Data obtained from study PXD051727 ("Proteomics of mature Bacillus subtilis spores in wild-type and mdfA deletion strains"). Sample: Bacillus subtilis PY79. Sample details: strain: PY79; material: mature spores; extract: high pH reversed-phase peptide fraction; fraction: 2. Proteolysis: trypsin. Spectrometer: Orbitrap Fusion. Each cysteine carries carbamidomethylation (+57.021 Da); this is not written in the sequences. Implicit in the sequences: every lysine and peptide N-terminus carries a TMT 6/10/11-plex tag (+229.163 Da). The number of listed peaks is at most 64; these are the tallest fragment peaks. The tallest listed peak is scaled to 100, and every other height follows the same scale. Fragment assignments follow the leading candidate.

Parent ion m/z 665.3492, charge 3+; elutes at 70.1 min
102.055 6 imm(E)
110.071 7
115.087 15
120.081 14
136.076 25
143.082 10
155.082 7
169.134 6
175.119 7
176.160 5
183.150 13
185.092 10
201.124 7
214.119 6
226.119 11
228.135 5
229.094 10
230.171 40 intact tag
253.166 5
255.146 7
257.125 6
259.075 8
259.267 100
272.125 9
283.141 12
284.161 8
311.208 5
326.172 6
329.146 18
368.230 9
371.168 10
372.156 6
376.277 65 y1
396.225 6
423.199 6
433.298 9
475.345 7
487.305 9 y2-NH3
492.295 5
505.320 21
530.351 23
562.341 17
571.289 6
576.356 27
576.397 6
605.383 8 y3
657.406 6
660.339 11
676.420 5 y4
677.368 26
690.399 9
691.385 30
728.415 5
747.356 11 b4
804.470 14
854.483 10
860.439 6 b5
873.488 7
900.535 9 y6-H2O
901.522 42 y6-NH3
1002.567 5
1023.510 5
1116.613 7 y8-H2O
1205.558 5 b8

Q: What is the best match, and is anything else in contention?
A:
#1 ICDELSEELATQK: probable

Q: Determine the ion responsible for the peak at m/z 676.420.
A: That peak, m/z 676.420, is y4: the last 4 residues (ATQK), charge 1+.

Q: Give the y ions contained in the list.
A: y1, y3 and y4.

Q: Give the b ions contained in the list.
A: b4, b5 and b8.

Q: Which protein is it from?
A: Uncharacterized protein YhaI (yhaI, O07517), residues 49 to 61.